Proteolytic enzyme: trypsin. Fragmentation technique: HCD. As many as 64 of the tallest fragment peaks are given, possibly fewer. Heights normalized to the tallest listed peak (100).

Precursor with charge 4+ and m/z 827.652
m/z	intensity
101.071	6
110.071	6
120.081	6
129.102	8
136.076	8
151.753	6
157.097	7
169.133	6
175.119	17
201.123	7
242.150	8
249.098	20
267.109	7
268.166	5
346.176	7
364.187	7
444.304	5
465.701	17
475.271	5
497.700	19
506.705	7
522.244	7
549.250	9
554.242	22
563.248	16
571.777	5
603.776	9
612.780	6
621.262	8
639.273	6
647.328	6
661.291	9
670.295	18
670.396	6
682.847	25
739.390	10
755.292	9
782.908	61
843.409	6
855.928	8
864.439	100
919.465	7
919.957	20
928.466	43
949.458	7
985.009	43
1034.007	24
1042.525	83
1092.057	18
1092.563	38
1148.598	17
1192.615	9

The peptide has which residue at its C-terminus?
R = arginine.

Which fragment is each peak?
175.119 = y1, 444.304 = y3, 670.396 = y5, 647.328 = y11^2, 682.847 = y12^2, 739.390 = y13^2, 782.908 = y14^2, 864.439 = y15^2, 928.466 = y16^2, 985.009 = y17^2, 1042.525 = y18^2, 1092.057 = y19^2, 1148.598 = y20^2, 267.109 = b2, 639.273 = b5, 506.705 = b8^2, 563.248 = b9^2, 612.780 = b10^2, 670.295 = b11^2, 855.928 = y15-NH3^2, 919.465 = y16-H2O^2, 919.957 = y16-NH3^2, 1034.007 = y18-NH3^2, 249.098 = b2-H2O, 621.262 = b5-H2O, 497.700 = b8-H2O^2, 554.242 = b9-H2O^2, 603.776 = b10-H2O^2, 661.291 = b11-H2O^2, 201.123 = internal SL, 242.150 = internal LQ, 346.176 = internal YSL-H2O, 364.187 = internal YSL, 101.071 = Q immonium, 110.071 = H immonium, 136.076 = Y immonium, 1092.563 = y19^2 isotope

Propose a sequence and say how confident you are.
{"EHEKDPEM[+15.9949]LVDLQYSLANSYASTPELRR": 0.99}

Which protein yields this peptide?
Dedicator of cytokinesis protein 10 (DOCK10, Q96BY6, Homo sapiens), residues 1673 to 1700; the same sequence is also encoded elsewhere (other genes: 1).

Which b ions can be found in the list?
b2, b5, b8, b9, b10 and b11.

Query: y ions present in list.
y1, y3, y5, y11, y12, y13, y14, y15, y16, y17, y18, y19 and y20.